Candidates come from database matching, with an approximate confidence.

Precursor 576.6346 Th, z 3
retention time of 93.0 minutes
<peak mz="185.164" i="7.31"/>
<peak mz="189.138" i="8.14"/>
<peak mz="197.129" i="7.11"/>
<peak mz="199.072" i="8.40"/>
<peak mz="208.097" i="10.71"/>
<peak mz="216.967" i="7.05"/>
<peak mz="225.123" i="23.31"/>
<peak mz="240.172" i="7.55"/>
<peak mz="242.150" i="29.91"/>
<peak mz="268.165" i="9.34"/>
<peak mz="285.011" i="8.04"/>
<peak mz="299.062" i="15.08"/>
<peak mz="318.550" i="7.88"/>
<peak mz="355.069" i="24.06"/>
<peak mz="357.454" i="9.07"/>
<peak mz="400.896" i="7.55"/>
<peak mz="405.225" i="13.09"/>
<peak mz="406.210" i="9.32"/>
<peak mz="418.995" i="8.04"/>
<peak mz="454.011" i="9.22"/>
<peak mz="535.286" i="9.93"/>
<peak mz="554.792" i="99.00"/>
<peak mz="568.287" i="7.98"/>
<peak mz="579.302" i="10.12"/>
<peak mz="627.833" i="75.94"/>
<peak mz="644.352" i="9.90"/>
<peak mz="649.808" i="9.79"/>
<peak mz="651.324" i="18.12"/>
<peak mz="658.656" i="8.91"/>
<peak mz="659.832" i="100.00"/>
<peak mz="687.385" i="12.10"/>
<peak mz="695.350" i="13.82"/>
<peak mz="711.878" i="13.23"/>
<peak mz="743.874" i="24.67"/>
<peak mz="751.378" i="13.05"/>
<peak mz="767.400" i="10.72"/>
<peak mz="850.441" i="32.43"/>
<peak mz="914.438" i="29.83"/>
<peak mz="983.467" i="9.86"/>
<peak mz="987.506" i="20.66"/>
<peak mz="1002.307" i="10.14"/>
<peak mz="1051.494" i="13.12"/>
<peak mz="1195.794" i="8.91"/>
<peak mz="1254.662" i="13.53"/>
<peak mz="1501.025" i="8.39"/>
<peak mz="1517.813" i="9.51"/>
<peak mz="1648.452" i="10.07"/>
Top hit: IQPAPGLHYNTTM(ox)LR
Reliability: 90%
Other contenders: none
PTMs: oxidation on M13; Molecular formula: C76H122N22O22S; Precursor mass error: -0.3 ppm; Explained intensity: 54%; Cleavages seen: 6 of 14; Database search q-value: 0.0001; Organism: Chlorobaculum tepidum
Matched peaks:
<peak mz="185.164" i="7.31"/> n/a
<peak mz="189.138" i="8.14"/> n/a
<peak mz="197.129" i="7.11"/> n/a
<peak mz="199.072" i="8.40"/> n/a
<peak mz="208.097" i="10.71"/> n/a
<peak mz="216.967" i="7.05"/> n/a
<peak mz="225.123" i="23.31"/> b2-NH3
<peak mz="240.172" i="7.55"/> n/a
<peak mz="242.150" i="29.91"/> b2
<peak mz="268.165" i="9.34"/> internal PGL
<peak mz="285.011" i="8.04"/> n/a
<peak mz="299.062" i="15.08"/> n/a
<peak mz="318.550" i="7.88"/> n/a
<peak mz="355.069" i="24.06"/> n/a
<peak mz="357.454" i="9.07"/> n/a
<peak mz="400.896" i="7.55"/> n/a
<peak mz="405.225" i="13.09"/> internal PGLH
<peak mz="406.210" i="9.32"/> n/a
<peak mz="418.995" i="8.04"/> n/a
<peak mz="454.011" i="9.22"/> n/a
<peak mz="535.286" i="9.93"/> n/a
<peak mz="554.792" i="99.00"/> n/a
<peak mz="568.287" i="7.98"/> internal PGLHY
<peak mz="579.302" i="10.12"/> n/a
<peak mz="627.833" i="75.94"/> y11-CH4SO++
<peak mz="644.352" i="9.90"/> n/a
<peak mz="649.808" i="9.79"/> n/a
<peak mz="651.324" i="18.12"/> y11-NH3++
<peak mz="658.656" i="8.91"/> n/a
<peak mz="659.832" i="100.00"/> y11++
<peak mz="687.385" i="12.10"/> n/a
<peak mz="695.350" i="13.82"/> y12++
<peak mz="711.878" i="13.23"/> y13-CH4SO++
<peak mz="743.874" i="24.67"/> y13++
<peak mz="751.378" i="13.05"/> y6
<peak mz="767.400" i="10.72"/> n/a
<peak mz="850.441" i="32.43"/> y7-CH4SO
<peak mz="914.438" i="29.83"/> y7
<peak mz="983.467" i="9.86"/> n/a
<peak mz="987.506" i="20.66"/> y8-CH4SO
<peak mz="1002.307" i="10.14"/> n/a
<peak mz="1051.494" i="13.12"/> y8
<peak mz="1195.794" i="8.91"/> n/a
<peak mz="1254.662" i="13.53"/> y11-CH4SO
<peak mz="1501.025" i="8.39"/> n/a
<peak mz="1517.813" i="9.51"/> n/a
<peak mz="1648.452" i="10.07"/> n/a

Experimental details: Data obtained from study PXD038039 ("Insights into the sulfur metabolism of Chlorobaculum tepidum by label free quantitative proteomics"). Sample: Chlorobaculum tepidum TLS. Conditions of this sample: material: whole cell lysate; time: 40 hours post incubation. The protein sample was treated with trypsin for digestion. Ions fragmented via HCD.